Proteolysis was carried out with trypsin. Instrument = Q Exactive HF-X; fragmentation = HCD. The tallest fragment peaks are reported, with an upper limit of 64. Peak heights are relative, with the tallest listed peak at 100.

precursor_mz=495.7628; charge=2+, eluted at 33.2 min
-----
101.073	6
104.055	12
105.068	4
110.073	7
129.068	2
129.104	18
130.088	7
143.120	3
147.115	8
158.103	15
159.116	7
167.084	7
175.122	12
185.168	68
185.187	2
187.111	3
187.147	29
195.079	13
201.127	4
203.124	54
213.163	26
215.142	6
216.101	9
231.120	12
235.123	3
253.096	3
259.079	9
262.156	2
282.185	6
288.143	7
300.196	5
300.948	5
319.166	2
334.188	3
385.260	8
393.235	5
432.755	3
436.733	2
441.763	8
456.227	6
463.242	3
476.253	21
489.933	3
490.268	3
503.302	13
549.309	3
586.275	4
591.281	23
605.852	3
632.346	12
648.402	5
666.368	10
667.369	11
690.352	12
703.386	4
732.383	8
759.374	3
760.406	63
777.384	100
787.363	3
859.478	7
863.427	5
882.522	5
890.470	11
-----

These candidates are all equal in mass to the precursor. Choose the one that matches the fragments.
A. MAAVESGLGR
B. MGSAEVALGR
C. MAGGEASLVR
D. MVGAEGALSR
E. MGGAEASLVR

Candidate D.

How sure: 0.99
Interpreted peaks: 104.06 = imm. M | 175.12 = y1 | 203.12 = a2 | 231.12 = b2 | 262.16 = y2 | 288.14 = b3 | 503.30 = y5 | 632.35 = y6 | 703.39 = y7 | 760.41 = y8 | 859.48 = y9
Probably mixed in: VLSVDTAER, 2+, precursor 495.27. Ions: 213.16 = b2 | 300.20 = b3 | 476.25 = y4 | 591.28 = y5 | 690.35 = y6 | 777.38 = y7 | 890.47 = y8